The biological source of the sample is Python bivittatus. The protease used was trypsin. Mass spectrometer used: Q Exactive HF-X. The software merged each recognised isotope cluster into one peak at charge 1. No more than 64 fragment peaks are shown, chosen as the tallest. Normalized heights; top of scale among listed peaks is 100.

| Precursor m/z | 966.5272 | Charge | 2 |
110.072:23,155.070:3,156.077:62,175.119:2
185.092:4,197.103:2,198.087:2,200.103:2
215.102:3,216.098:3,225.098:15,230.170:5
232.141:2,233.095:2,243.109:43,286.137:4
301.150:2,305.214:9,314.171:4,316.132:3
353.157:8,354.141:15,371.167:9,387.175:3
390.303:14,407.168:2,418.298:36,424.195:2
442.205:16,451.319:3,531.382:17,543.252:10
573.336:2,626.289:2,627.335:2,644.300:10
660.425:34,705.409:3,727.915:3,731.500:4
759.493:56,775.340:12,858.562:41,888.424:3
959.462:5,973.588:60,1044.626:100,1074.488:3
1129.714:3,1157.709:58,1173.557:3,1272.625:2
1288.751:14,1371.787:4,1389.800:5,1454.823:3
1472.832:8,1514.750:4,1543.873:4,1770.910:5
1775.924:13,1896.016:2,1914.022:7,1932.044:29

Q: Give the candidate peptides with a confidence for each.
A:
1. [+304.2071]-IIEVVDAIMTTAQSH | near certain

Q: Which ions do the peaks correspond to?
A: 110.072 -> imm(H); 156.077 -> y1; 198.087 -> int. QS-H2O; 200.103 -> int. AQ; 215.102 -> int. VD; 216.098 -> int. QS; 225.098 -> y2-H2O; 233.095 -> int. MT; 243.109 -> y2; 286.137 -> int. VDA; 301.150 -> int. TAQ; 305.214 -> intact tag; 314.171 -> int. VVD; 353.157 -> y3-H2O; 354.141 -> y3-NH3; 371.167 -> y3; 390.303 -> a1; 418.298 -> b1; 424.195 -> y4-H2O; 442.205 -> y4; 531.382 -> b2; 543.252 -> y5; 626.289 -> y6-H2O; 644.300 -> y6; 660.425 -> b3; 731.500 -> a4; 759.493 -> b4; 775.340 -> y7; 858.562 -> b5; 888.424 -> y8; 959.462 -> y9; 973.588 -> b6; 1044.626 -> b7; 1074.488 -> y10; 1129.714 -> a8; 1157.709 -> b8; 1173.557 -> y11; 1272.625 -> y12; 1288.751 -> b9; 1371.787 -> b10-H2O; 1389.800 -> b10; 1472.832 -> b11-H2O; 1514.750 -> y14; 1543.873 -> b12-H2O; 1932.044 -> parent

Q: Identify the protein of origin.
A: ATP-dependent 6-phosphofructokinase (PFKP, A0A9F2PLJ8), residues 184 to 198.